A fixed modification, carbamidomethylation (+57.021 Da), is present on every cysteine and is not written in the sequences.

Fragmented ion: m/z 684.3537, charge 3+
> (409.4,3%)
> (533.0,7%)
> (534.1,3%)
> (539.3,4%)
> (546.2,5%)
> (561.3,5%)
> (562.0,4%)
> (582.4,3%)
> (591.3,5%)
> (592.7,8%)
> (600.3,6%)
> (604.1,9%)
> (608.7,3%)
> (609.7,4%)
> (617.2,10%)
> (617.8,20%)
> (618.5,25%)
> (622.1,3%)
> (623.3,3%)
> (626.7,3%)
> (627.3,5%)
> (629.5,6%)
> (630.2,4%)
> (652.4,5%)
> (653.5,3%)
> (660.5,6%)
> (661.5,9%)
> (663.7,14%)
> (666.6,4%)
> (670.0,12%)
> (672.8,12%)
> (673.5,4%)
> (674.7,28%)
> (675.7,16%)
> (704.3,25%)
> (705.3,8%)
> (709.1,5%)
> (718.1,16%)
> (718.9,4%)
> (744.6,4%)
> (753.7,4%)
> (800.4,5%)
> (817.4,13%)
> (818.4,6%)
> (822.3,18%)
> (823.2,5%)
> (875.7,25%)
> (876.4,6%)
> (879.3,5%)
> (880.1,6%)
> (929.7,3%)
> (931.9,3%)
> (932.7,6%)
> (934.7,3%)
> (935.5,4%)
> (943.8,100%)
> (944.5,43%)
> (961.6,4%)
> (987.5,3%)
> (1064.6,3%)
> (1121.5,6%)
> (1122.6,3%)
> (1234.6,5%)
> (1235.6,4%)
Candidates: {"IVHTIEEIEGLISAHDQF": 0.99}
Elemental formula: C92H143N23O30
Theoretical neutral mass: 2050.0371 Da
Precursor mass error: +1.0 ppm
Intensity explained: 48%
Bond coverage: 7 of 17
Measured neutral mass: 2050.039 Da
Order taken from the database: I1-I8, A14-Q17
Annotated peaks: [(943.8, "b17^2"), (674.7, "b12^2"), (704.3, "y6"), (617.8, "b11^2"), (822.3, "b7 or b15^2"), (718.1, "b13^2"), (817.4, "y7"), (617.2, "y5"), (705.3, "y6 13C"), (533.0, "b9^2"), (818.4, "y7 13C"), (600.3, "y5-17"), (1121.5, "b10"), (561.3, "b10^2"), (1234.6, "b11"), (935.5, "b8"), (1235.6, "b11 13C"), (987.5, "y9"), (1064.6, "b9"), (1122.6, "b10 13C")]

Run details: The sample was sourced from Homo sapiens. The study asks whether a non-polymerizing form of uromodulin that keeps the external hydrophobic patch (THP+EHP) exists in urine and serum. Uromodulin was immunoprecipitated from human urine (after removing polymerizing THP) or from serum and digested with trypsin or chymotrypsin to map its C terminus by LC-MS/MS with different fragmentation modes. Sample conditions: method: Orbitrap Fusion Lumos, chymotrypsin digest, CID. enzyme=chymotrypsin. The spectra were recorded with CID fragmentation. Fragment masses are of low resolution, good to about 0.5 m/z.